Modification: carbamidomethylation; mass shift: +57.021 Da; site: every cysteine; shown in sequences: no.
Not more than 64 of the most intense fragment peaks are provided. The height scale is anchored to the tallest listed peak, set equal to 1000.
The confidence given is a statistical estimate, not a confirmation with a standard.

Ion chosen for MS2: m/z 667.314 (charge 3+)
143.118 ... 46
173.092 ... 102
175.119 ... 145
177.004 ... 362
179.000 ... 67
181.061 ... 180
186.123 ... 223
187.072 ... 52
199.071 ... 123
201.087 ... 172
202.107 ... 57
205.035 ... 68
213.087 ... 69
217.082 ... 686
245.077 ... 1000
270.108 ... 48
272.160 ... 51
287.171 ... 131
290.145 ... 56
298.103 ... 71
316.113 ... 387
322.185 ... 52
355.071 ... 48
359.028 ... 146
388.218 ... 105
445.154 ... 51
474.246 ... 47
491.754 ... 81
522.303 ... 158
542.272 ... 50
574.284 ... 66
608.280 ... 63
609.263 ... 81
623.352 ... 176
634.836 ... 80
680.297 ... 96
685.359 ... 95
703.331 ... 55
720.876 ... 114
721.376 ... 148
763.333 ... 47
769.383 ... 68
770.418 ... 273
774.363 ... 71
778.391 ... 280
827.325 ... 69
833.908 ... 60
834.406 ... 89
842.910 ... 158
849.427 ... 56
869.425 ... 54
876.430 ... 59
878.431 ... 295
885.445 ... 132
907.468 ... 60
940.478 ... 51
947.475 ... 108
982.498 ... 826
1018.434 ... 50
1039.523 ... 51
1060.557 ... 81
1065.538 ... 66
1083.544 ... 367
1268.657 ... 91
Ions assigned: 175.12 is y1 +R, 322.19 is y2 +F, 522.30 is y4 +SL, 623.35 is y5 +T, 770.42 is y6 +F, 885.45 is y7 +D, 982.50 is y8 +P, 491.75 is y8^2+, 1083.54 is y9 +T, 542.27 is y9^2+, 1268.66 is y11 +GK, 634.84 is y11^2+, 685.36 is y12^2+ +T, 720.88 is y13^2+ +A, 778.39 is y14^2+ +D, 842.91 is y15^2+ +E, 878.43 is y16^2+ +A, 245.08 is b2 +DE, 316.11 is b3 +A, 445.15 is b4 +E, 1018.43 is b10, 1065.54 is y9-H2O, 769.38 is y14-H2O^2+, 833.91 is y15-H2O^2+, 834.41 is y15-NH3^2+, 869.43 is y16-H2O^2+, 298.10 is b3-H2O, 217.08 is a2, 173.09 is int(AT), 186.12 is int(GK), 187.07 is int(DA), 201.09 is int(EA), 213.09 is int(PD), 287.17 is int(TGK), 388.22 is int(TGKT), 721.38 is y13^2+ M+1
Matches:
#1 DEAEDATGKTPDFTSLFR - 0.99
Mods: none
Chemical formula: C86H130N22O33
Calculated mass: 1998.9171 Da
Share of listed intensity explained: 75%
Taxon: Ectocarpus siliculosus
Probably co-isolated: TMSRPFGVALLM[+15.9949]AGFDDR (3+), giving 290.15 is y2, 609.26 is y5, 680.30 is y6, 947.48 is b9, 1060.56 is b10

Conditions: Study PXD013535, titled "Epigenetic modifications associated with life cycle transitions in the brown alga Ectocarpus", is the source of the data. The analysed material came from Ectocarpus siliculosus. Recorded for this sample: strain: Ec32; material: histones from isolated nuclei; extract: acid-extracted histones, SDS-PAGE gel band, protease digest. Cleavage enzyme: trypsin. The measurements used Q Exactive HF-X as the mass spectrometer and HCD for fragmentation.